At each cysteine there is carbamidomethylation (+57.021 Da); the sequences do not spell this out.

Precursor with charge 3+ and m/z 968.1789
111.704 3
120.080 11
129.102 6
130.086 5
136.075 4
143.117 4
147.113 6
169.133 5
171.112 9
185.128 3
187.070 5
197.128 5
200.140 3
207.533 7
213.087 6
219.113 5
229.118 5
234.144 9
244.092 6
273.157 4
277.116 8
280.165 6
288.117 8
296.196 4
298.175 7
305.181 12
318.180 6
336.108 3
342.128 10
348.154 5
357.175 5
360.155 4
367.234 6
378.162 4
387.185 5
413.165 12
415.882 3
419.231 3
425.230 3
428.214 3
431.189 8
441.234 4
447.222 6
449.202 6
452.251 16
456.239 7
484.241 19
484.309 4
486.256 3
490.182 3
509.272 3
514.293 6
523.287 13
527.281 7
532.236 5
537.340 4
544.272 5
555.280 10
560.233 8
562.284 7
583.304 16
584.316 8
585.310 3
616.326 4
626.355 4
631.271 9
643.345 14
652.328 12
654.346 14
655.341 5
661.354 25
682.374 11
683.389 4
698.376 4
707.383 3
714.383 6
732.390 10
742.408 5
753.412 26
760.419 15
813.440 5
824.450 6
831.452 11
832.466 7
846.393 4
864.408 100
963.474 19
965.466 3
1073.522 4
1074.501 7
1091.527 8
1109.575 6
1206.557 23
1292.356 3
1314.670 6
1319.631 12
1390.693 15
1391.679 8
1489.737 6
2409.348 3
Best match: VAFETLVAPVTGEVVALDQVPDEAFASK (99%)
Modifications: none
Monoisotopic mass: 2901.5012 Da
Backbone bonds with an ion: 20 of 27
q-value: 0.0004
Matched peaks: 120.080 imm. F, 129.102 y1-H2O, 130.086 y1-NH3, 143.117 a2, 147.113 y1, 169.133 PV-CO internal, 171.112 b2, 185.128 AL internal, 187.070 GE internal, 197.128 PV internal, 213.087 PD internal, 219.113 AF internal, 229.118 EV internal, 234.144 y2, 244.092 DQ internal, 277.116 FE internal, 280.165 PVT-H2O internal, 288.117 TGE internal, 298.175 PVT internal, 305.181 y3, 318.180 b3, 342.128 PDE internal, 348.154 AFE internal, 357.175 LDQ internal, 360.155 FET-H2O internal, 367.234 VAPV internal, 378.162 FET internal, 387.185 VTGE internal, 413.165 PDEA internal, 428.214 ALDQ internal, 447.222 b4, 449.202 AFET internal, 452.251 y4, 484.241 PVTGE internal, 523.287 y5, 560.233 PDEAF internal, 583.304 PVTGEV internal, 631.271 PDEAFA internal, 643.345 b6-H2O, 652.328 y6, 661.354 b6, 742.408 b7-H2O, 760.419 b7, 813.440 b8-H2O, 831.452 b8, 846.393 y8-H2O, 864.408 y8, 963.474 y9, 1073.522 y10-H2O, 1074.501 y10-NH3, 1091.527 y10, 1206.557 y11, 1314.670 b13, 1319.631 y12, 1390.693 y13, 1489.737 y14

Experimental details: Proteolysis: trypsin. The fragmentation method was HCD, and the measurements were made on Q Exactive.